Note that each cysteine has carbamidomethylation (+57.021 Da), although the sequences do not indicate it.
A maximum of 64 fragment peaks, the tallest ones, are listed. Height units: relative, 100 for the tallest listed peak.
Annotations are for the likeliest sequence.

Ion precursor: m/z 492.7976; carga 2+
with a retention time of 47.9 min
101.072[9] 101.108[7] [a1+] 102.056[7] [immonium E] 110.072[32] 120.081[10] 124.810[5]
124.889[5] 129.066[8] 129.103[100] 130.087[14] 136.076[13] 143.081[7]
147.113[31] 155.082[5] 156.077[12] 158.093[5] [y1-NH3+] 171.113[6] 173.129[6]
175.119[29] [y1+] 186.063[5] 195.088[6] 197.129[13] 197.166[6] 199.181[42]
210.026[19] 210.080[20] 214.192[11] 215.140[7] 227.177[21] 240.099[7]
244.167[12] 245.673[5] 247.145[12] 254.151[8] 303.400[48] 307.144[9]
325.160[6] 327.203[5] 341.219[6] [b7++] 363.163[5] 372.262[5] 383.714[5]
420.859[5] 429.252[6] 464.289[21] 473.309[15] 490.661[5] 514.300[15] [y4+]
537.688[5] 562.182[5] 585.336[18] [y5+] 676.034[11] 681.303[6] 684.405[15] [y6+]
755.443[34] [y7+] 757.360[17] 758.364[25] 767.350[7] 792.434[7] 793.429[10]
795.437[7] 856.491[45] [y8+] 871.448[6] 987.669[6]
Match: KTAVAPIER
Confidence: secure, 99%
Modifications: none; Chemical formula: C43H77N13O13; Theoretical neutral mass: 983.5764 Da; Backbone bonds with an ion: 7 of 8; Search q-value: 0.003; Measured neutral mass: 983.581 Da; Termini: one end was not made by the enzyme

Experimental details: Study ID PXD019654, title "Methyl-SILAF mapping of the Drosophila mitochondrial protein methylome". The biological source of the sample is Drosophila melanogaster. Cleavage enzyme: trypsin. The peptide ions were fragmented by HCD.